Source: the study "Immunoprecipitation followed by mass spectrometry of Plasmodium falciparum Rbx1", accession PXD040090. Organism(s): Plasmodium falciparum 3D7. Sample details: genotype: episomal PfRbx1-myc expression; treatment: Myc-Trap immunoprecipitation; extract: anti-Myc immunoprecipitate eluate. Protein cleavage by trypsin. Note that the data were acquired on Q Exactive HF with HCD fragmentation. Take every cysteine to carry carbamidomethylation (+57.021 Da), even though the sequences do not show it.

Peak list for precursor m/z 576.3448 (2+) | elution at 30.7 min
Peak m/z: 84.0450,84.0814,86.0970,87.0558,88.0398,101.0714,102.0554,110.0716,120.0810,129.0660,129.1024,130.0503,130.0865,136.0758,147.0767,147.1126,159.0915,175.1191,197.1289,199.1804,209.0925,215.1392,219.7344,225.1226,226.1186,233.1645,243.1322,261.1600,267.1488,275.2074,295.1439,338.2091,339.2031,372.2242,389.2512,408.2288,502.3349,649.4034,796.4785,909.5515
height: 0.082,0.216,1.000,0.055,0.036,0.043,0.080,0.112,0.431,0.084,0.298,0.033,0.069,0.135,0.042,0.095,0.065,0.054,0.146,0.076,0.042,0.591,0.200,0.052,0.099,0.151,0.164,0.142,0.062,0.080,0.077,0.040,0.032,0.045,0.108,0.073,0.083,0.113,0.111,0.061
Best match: EILFFLNKK
Estimated confidence: confident, 99%
Chemical formula: C57H90N12O13 | Mass error: +0.0 ppm | Protein: Fumarate hydratase (PF3D7_0927300, Q8I2N6) | Location: 140-148 | Taxon: Plasmodium falciparum | Measured neutral mass: 1150.675 Da
Explained peaks: y1 147.1126, y2 275.2074, y3 389.2512, y4 502.3349, y5 649.4034, y6 796.4785, y7 909.5515, b2 243.1322, y1-H2O 129.1024, y1-NH3 130.0865, y3-NH3 372.2242, b2-H2O 225.1226, b3-H2O 338.2091, a1 102.0554, a2 215.1392, int. LF-CO 233.1645, int. LF 261.1600, int. FF-CO 267.1488, int. FF 295.1439, int. LFF 408.2288, imm(E-H2O) 84.0450, imm(K-NH3) 84.0814, imm(L/I) 86.0970, imm(N) 87.0558, imm(F) 120.0810